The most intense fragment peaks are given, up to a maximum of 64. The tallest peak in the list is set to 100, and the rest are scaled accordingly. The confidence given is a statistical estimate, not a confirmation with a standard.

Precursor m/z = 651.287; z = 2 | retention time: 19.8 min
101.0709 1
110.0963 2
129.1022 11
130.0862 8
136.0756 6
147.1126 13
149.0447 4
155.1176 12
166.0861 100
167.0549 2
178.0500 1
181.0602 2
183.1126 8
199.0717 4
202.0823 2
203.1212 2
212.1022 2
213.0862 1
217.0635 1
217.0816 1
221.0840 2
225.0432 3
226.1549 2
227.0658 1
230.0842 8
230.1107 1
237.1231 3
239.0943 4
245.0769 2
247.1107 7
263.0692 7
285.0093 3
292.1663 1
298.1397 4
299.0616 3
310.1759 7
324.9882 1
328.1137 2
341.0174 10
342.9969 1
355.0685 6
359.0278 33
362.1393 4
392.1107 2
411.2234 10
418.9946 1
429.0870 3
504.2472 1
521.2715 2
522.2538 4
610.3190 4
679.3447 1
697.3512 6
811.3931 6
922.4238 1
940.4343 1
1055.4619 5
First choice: VM[Oxidation]DENSAQTYK (99%)
Intensity explained: 32%; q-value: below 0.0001; Taxon: Priestia megaterium; Observed mass: 1300.559 Da
Peak labels: 147.1126 y1 | 310.1759 y2 | 411.2234 y3 | 610.3190 y5 | 697.3512 y6 | 811.3931 y7 | 940.4343 y8 | 1055.4619 y9 | 247.1107 b2 | 362.1393 b3 | 129.1022 y1-H2O | 130.0862 y1-NH3 | 292.1663 y2-H2O | 521.2715 y4-H2O | 522.2538 y4-NH3 | 679.3447 y6-H2O | 922.4238 y8-H2O | 183.1126 b2-CH4SO | 298.1397 b3-CH4SO | 392.1107 internal M[Oxidation]DE | 101.0709 Imm-Q | 136.0756 Imm-Y

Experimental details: Origin (species): Priestia megaterium NBRC 15308 = ATCC 14581. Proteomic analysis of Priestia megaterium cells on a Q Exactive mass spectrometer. Conditions of this sample: strain: NBRC 15308 (ATCC 14581). The proteins underwent trypsin digestion. The spectra were recorded on Q Exactive.